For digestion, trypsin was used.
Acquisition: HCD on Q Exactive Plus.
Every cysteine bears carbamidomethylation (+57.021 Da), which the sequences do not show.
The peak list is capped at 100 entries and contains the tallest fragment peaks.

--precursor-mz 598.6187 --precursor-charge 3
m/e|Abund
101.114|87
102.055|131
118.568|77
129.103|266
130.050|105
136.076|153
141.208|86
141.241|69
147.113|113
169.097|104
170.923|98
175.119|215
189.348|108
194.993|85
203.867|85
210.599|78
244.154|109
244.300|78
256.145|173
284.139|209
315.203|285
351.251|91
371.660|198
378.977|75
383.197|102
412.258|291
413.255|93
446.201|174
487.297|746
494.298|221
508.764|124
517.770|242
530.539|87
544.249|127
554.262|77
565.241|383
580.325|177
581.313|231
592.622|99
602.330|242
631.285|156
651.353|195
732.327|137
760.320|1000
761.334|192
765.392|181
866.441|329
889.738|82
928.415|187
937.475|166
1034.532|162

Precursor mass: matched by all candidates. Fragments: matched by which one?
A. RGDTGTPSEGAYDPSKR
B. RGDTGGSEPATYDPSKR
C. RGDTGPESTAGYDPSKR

B, peptide RGDTGGSEPATYDPSKR.

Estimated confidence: 99%
Explained peaks:
* 760.320 = b8
* 487.297 = y4
* 866.441 = y7
* 517.770 = y9++
* 602.330 = y5
* 175.119 = y1
* 371.660 = b8-H2O++
* 928.415 = b10
* 765.392 = y6
* 937.475 = y8
* 1034.532 = y9
* 631.285 = b7
* 136.076 = imm Y
* 732.327 = a8
* 102.055 = imm E
* 544.249 = b6
* 508.764 = y9-H2O++
* 244.154 = y4++
* 169.097 = int. PA
* 383.197 = y6++
* 592.622 = parent-H2O+++